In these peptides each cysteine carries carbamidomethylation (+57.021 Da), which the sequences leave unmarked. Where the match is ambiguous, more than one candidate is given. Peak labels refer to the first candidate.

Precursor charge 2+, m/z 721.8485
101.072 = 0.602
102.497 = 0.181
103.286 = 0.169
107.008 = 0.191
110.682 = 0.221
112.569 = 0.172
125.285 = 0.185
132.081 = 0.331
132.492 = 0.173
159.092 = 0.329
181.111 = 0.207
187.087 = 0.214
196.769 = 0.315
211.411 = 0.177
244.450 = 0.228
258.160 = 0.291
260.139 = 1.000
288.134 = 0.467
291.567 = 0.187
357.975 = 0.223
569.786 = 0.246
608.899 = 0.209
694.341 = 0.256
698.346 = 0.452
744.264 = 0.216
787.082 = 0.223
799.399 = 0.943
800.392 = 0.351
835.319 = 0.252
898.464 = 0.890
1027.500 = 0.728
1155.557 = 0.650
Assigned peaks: 698.346 (y6) | 799.399 (y7 +T) | 898.464 (y8 +V) | 1027.500 (y9 +E) | 1155.557 (y10 +Q) | 288.134 (b2 +TW) | 260.139 (a2) | 101.072 (Imm-Q) | 159.092 (Imm-W)
Possible peptides:
#1 TWQEVTTSTAYR (0.90)
Formula: C63H95N17O22; Calculated monoisotopic mass: 1441.6838 Da; Precursor error: -0.9 ppm; Matched intensity: 54%; Protein match: Tumor protein D52 (tpd52, A0A8C4HPR2); Order not fixed by the main ion series: T1-W2, T7-R12

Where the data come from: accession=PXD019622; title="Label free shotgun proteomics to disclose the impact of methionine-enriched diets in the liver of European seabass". The specimen is from Dicentrarchus labrax. Sample conditions: material: liver; time: 85 days of feeding. Digested with trypsin. For these measurements the instrument was Q Exactive.